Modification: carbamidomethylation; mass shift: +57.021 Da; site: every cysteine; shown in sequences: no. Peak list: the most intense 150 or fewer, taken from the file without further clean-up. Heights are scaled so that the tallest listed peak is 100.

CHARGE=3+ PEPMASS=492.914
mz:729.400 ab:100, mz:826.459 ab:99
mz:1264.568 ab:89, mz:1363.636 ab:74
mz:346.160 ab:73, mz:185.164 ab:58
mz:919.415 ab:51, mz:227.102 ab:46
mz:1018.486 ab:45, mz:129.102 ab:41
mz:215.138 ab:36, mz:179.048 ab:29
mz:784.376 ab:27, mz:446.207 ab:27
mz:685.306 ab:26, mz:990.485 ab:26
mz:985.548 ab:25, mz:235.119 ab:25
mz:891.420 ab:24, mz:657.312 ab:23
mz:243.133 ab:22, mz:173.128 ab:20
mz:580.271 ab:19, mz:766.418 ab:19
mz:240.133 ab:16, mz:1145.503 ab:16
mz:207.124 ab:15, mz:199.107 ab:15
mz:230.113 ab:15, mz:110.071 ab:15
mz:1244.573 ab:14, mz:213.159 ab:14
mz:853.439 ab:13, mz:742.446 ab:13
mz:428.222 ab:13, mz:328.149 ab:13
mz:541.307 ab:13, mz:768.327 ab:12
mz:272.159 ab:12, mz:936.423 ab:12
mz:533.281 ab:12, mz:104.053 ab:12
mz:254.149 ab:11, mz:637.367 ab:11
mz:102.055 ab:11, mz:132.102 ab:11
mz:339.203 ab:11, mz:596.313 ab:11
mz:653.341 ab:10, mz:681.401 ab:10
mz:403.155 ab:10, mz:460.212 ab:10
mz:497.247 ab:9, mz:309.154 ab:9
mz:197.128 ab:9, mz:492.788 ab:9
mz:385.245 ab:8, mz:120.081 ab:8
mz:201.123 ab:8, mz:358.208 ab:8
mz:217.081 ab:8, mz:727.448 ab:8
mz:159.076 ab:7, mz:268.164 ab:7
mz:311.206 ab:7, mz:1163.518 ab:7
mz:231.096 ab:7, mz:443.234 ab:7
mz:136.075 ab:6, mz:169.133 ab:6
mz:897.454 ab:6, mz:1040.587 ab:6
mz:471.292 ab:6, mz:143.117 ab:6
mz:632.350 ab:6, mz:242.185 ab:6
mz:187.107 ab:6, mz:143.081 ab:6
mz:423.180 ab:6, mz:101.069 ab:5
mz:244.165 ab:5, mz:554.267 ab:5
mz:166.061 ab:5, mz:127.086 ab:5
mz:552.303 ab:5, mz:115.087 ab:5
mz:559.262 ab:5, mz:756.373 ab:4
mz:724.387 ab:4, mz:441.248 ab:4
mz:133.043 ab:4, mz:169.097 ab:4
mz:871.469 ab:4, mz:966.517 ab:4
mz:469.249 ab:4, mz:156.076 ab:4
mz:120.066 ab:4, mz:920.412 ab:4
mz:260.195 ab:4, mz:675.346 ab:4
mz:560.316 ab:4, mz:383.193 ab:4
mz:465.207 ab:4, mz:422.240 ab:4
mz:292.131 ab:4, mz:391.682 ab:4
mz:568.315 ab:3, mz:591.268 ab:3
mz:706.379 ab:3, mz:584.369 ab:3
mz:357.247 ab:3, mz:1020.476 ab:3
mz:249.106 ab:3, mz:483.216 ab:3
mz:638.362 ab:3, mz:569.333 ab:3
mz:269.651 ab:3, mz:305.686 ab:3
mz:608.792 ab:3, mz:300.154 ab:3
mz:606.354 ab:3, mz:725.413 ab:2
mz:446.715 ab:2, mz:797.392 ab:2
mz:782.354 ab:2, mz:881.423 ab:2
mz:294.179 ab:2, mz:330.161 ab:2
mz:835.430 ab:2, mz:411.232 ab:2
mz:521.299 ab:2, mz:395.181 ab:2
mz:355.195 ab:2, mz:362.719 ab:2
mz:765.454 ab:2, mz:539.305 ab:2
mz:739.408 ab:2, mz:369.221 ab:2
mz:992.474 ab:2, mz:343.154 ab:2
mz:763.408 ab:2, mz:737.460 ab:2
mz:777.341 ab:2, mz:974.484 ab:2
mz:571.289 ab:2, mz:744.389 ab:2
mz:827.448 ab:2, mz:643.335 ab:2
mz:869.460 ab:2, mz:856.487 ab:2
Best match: IVGRDPAGMPHPET, firm, 99%
Modifications: none
Formula: C63H101N19O20S
Theoretical neutral mass: 1475.7191 Da
Bond coverage: 11 of 13
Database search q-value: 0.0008
Observed mass: 1475.720 Da
Stretches of unproven order: G3-D5
Marked peaks:
y1-18 102.055
imm(M) 104.053
imm(H) 110.071
y1 120.066
a2 185.164
b2 213.159
y2-18 231.096
a3 242.185
y2 249.106
y3-18 328.149
y3 346.160
int(GMPH) 423.180
int(VGRD) 428.222
y4-18 465.207
y4 483.216
b5 541.307
y5 580.271
int(PAGMPH) 591.268
b6 638.362
b8 766.418
y7 768.327
a9 869.460
b9 897.454
y9 936.423
y12 1264.568
y13 1363.636

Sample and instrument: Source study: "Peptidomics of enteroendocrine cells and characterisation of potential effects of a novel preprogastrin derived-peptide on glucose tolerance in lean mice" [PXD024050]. Material from Mus musculus was analysed. The spectra come from peptides that were not subjected to protease digestion. For these measurements the instrument was Q Exactive.